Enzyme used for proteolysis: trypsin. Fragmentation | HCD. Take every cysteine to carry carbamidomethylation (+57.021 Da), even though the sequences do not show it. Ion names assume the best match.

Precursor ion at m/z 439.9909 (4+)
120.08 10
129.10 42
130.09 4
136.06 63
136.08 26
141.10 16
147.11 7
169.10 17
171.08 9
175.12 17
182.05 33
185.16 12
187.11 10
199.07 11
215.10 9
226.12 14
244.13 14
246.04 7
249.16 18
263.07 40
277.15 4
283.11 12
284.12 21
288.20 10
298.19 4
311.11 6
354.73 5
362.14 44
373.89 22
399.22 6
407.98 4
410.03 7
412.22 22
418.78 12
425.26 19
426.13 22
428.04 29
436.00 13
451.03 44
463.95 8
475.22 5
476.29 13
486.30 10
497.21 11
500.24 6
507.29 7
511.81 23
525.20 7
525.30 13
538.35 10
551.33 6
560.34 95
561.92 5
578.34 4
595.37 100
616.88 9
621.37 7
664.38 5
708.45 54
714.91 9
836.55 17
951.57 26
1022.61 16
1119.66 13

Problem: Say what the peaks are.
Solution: y1 +R 175.12, y2 +L 288.20, y3 +H 425.26, y4 +L 538.35, y5 +G 595.37, y5²⁺ 298.19, y6 +I 708.45, y6²⁺ 354.73, y7 +K 836.55, y7²⁺ 418.78, y8 +D 951.57, y8²⁺ 476.29, y9 +A 1022.61, y9²⁺ 511.81, y10 +P 1119.66, y10²⁺ 560.34, y10³⁺ 373.89, y11²⁺ +L 616.88, b2 +VD 215.10, b3 +M[Oxidation] 362.14, b4 +Y 525.20, y5-NH3 578.34, y10-H2O²⁺ 551.33, a2 187.11, a4 497.21, int PA-CO 141.10, int PA 169.10, int DK 244.13, int YL-CO 249.16, int DM[Oxidation] 263.07, int YL 277.15, int M[Oxidation]Y-CO 283.11, int PAD 284.12, int M[Oxidation]Y 311.11, int PADK 412.22, int DM[Oxidation]Y 426.13, int PADKI 525.30, Imm-Y 136.08

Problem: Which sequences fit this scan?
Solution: VDM[Oxidation]YLPADKIGLHLR
Match confidence: 99%

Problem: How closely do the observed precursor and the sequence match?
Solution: m/z calculated: 439.9908. Resulting error: +0.2 ppm.

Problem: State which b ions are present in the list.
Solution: b2, b3 and b4.